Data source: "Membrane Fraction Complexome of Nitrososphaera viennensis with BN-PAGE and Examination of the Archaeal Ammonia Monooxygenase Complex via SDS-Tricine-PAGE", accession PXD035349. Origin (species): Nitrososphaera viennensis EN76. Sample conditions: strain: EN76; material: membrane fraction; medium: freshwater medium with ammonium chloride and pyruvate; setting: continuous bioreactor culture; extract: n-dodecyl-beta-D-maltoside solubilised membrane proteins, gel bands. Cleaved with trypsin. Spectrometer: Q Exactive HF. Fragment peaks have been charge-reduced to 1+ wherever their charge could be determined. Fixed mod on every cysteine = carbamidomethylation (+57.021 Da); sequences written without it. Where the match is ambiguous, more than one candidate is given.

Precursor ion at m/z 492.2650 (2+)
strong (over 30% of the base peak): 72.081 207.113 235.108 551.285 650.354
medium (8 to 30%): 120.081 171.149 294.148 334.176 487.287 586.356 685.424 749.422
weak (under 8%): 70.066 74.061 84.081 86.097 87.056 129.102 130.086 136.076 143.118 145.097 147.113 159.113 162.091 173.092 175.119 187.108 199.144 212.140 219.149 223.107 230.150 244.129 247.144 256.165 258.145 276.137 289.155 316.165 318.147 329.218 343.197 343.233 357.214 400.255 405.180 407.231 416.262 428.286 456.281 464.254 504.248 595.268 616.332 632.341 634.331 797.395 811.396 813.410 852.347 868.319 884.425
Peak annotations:
147.113: y1 +K
294.148: y2 +M[+15.9949]
407.231: y3 +I
464.254: y4 +G
551.285: y5 +S
650.354: y6 +V
749.422: y7 +V
235.108: b2 +SF
334.176: b3 +V
129.102: y1-H2O
130.086: y1-NH3
230.150: y2-CH4SO
276.137: y2-H2O
343.233: y3-CH4SO
400.255: y4-CH4SO
487.287: y5-CH4SO
586.356: y6-CH4SO
632.341: y6-H2O
685.424: y7-CH4SO
316.165: b3-H2O
207.113: a2
159.113: int(VS-CO)
171.149: int(VV-CO)
187.108: int(VS)
199.144: int(VV)
219.149: int(FV-CO)
244.129: int(VSG)
247.144: int(FV)
258.145: int(SGI)
318.147: int(GIM[+15.9949])
343.197: int(VVSG)
357.214: int(VSGI)
405.180: int(SGIM[+15.9949])
72.081: imm(V)
84.081: imm(K-NH3)
86.097: imm(L/I)
120.081: imm(F)
Putative peptide: SFVVSGIM[+15.9949]K [confident]
Modified residues: oxidation on M8
Precursor mass error: -0.3 ppm
Explained intensity: 89%
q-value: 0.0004
Species: Nitrososphaera viennensis
Residues whose order the peaks leave open: S1-F2